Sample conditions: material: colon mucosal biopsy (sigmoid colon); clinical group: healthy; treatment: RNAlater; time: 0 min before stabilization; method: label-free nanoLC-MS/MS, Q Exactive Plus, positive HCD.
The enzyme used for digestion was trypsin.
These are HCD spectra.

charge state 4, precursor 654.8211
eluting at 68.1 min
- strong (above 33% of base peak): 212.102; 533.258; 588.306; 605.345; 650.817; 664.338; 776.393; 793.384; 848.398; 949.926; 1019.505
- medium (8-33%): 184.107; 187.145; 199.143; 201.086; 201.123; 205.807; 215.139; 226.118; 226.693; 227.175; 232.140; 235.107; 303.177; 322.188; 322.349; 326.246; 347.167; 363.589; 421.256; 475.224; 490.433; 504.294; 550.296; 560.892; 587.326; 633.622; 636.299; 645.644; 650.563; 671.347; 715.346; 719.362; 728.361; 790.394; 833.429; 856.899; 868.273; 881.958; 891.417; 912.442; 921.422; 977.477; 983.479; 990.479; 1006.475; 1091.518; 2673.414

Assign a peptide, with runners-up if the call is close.
RFTVTIGEDEREFDKENEVFR
Probability: 99%

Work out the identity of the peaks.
{"y2": 322.188, "y3": 421.256, "y4": 550.296, "y5": 664.338, "y6": 793.384, "y12^3": 533.258, "y13^2": 856.899, "y14^2": 921.422, "y15^2": 949.926, "y15^3": 633.622, "y16^2": 1006.475, "b4": 504.294, "b5": 605.345, "b5^2": 303.177, "b9": 1019.505, "b14^2": 848.398, "b15^2": 912.442, "y12-18^2": 790.394, "b5-18": 587.326, "b5-17": 588.306, "precursor-17^4": 650.563, "TI-28 internal": 187.145, "TV internal": 201.123, "TI internal": 215.139, "precursor-17^4 13C": 650.817}

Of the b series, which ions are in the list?
b4, b5, b9, b14 and b15.

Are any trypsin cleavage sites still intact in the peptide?
Cleavage did not occur after R1, R11 and K15; the total is 3.

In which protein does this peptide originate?
Zinc finger CCCH domain-containing protein 18 (ZC3H18, Q86VM9), residues 329 to 349.

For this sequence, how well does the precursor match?
That is an error of -2.4 ppm, since the calculated m/z is 654.8227.